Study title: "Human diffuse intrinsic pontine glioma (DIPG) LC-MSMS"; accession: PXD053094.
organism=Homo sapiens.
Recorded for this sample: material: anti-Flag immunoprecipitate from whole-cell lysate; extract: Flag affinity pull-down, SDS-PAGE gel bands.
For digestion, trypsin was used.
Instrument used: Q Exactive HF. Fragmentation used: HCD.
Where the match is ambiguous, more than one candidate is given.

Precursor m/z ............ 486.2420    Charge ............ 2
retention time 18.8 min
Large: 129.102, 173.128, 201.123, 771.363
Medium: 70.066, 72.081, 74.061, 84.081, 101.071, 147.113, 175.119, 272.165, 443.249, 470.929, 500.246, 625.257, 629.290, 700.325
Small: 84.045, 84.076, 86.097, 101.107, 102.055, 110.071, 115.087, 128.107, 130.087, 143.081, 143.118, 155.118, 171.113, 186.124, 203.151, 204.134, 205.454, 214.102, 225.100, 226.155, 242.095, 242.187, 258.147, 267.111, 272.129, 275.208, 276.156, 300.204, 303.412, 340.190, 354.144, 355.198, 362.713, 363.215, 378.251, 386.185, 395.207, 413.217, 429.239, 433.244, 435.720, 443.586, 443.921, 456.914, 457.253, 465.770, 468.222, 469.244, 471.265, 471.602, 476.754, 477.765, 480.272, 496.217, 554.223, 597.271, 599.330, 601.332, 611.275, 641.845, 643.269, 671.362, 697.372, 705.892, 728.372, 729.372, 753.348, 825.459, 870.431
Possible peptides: {"TVAAESHEK": 0.99}
Mods: none | Elemental formula: C40H66N12O16 | Calculated mass: 970.4720 Da | Mass error: -2.6 ppm | Protein match: Unconventional myosin-IXb (MYO9B, Q13459) | Location: 1132-1140 | Taxon: Homo sapiens | Order taken from the database: none
Peak identities: imm. V at 72.081, a1 at 74.061, imm. E-18 at 84.045, imm. K-17 at 84.081, imm. K at 101.107, imm. E at 102.055, imm. H at 110.071, int AA-28 at 115.087, y1-18 at 129.102, y1-17 at 130.087, int AA at 143.081, int VA-28 at 143.118, y1 at 147.113, int VA at 171.113, a2 at 173.128, b2 at 201.123, int SH at 225.100, y2-18 at 258.147, int HE at 267.111, y2 at 276.156, int ESH at 354.144, y7^2+ at 386.185, y3-18 at 395.207, y3 at 413.217, y8^2+ at 435.720, y4 at 500.246, y5-18 at 611.275, y5 at 629.290, y6 at 700.325, y7-18 at 753.348, y7 at 771.363, y8 at 870.431